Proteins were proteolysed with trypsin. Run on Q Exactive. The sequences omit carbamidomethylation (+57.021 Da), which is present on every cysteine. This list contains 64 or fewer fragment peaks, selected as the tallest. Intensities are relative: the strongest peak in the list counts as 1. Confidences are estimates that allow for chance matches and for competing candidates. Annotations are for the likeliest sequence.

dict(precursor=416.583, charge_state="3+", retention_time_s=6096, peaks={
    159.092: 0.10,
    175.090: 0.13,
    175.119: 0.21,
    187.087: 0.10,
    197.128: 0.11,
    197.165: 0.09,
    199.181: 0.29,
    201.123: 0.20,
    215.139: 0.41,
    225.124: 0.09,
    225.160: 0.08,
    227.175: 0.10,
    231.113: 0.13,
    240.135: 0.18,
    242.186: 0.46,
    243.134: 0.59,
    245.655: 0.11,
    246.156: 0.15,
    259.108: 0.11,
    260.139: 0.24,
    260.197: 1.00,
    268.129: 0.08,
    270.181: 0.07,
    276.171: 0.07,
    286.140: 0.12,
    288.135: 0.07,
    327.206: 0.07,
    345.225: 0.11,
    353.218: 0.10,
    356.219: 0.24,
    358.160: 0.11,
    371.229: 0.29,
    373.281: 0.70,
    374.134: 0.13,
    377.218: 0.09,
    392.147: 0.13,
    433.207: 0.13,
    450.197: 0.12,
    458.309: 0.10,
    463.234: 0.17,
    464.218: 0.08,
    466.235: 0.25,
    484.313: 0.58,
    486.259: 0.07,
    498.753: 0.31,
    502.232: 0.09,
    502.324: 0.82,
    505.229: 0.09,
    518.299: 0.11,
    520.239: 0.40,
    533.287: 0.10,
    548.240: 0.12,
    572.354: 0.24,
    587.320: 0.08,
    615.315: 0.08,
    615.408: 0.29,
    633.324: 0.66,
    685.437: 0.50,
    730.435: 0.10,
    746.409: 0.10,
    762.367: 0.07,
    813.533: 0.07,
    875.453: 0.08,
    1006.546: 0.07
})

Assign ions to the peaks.
260.197: y2 +LK | 373.281: y3 +I | 243.134: b2 +IE | 371.229: b3 +K | 518.299: b4 +F | 633.324: b5 +D | 242.186: y2-H2O | 225.124: b2-H2O | 353.218: b3-H2O | 615.315: b5-H2O | 486.259: b8-NH3^2 | 215.139: a2 | 520.239: int EKFD

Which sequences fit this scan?
IEKFDKNILK
Match confidence: almost certain, 99%
Could also be: none found

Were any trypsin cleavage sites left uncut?
2 found, after K3 and K6.

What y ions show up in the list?
y2 and y3.

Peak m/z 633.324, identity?
m/z 633.324 is assigned as b5, that is, the first 5 residues (IEKFD), charge 1+.

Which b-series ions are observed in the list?
b2, b3, b4 and b5.